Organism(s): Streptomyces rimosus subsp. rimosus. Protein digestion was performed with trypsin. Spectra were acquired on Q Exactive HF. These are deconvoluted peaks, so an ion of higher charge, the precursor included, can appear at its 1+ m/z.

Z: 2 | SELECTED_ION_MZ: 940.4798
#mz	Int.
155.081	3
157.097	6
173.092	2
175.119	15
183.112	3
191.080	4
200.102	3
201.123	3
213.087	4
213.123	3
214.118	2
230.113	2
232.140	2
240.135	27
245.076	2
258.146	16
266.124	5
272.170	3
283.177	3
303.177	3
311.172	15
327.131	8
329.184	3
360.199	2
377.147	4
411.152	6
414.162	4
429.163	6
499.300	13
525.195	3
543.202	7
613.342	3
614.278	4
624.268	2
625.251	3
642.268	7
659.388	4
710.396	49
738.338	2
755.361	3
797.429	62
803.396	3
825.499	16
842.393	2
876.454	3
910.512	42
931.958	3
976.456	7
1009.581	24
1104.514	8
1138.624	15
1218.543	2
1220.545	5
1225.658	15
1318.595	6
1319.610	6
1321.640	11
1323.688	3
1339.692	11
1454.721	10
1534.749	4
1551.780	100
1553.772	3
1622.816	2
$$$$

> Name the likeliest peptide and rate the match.
GVTAPDNSEVLSPNPVQR
Conf.: high

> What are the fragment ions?
155.081  int(TA-H2O)
157.097  b2
173.092  int(TA)
175.119  y1
183.112  int(VT-H2O)
201.123  int(VT)
213.087  int(PD)
240.135  b3-H2O
258.146  b3
303.177  y2
311.172  b4-H2O
327.131  int(PDN)
329.184  b4
414.162  int(PDNS)
499.300  y4
543.202  int(PDNSE)
613.342  y5
710.396  y6
797.429  y7
803.396  y15-NH3^2
910.512  y8
1009.581  y9
1138.624  y10
1225.658  y11
1339.692  y12
1454.721  y13
1534.749  y14-NH3
1551.780  y14
1622.816  y15

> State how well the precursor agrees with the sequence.
Expected m/z 940.4791; deviation +0.8 ppm.

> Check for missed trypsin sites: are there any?
No missed cleavages.

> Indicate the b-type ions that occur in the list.
b2, b3 and b4.